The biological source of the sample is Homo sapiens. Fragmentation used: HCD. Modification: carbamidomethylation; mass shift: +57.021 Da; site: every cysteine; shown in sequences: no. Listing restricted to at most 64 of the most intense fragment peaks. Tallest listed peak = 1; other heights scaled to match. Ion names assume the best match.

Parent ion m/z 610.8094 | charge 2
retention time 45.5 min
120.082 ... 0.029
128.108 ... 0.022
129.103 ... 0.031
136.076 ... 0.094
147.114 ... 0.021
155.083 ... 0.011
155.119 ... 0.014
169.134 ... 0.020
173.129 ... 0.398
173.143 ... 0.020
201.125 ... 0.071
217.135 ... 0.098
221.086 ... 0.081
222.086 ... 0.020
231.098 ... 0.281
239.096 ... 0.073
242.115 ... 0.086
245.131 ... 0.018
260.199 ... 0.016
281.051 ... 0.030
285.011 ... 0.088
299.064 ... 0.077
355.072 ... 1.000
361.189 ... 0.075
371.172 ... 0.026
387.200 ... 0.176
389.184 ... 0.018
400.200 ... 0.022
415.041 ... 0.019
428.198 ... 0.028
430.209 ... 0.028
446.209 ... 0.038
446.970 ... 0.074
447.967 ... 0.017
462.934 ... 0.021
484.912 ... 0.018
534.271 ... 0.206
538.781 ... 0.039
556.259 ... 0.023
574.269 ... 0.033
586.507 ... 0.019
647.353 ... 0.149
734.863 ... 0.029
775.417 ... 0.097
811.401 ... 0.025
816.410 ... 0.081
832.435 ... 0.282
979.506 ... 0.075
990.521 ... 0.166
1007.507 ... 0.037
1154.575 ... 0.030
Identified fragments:
* 231.098 = y2 +PD
* 387.200 = y3 +R
* 534.271 = y4 +F
* 647.353 = y5 +L
* 775.417 = y6 +Q
* 832.435 = y7 +G
* 979.506 = y8 +F
* 538.781 = y9++ +P
* 242.115 = b3 +SGP
* 389.184 = b4 +F
* 446.209 = b5 +G
* 574.269 = b6 +Q
* 990.521 = b9 +LFR
* 371.172 = b4-H2O
* 428.198 = b5-H2O
* 556.259 = b6-H2O
* 816.410 = b8-H2O
* 361.189 = a4
* 155.083 = internal GP
* 217.135 = internal PF-CO
* 245.131 = internal PF
* 430.209 = internal PFGQ
* 120.082 = imm(F)
Candidates: {"SGPFGQLFRPD": "50%", "SGPFGQIFRPD": "50%"}
I/L variants: identical fragment masses.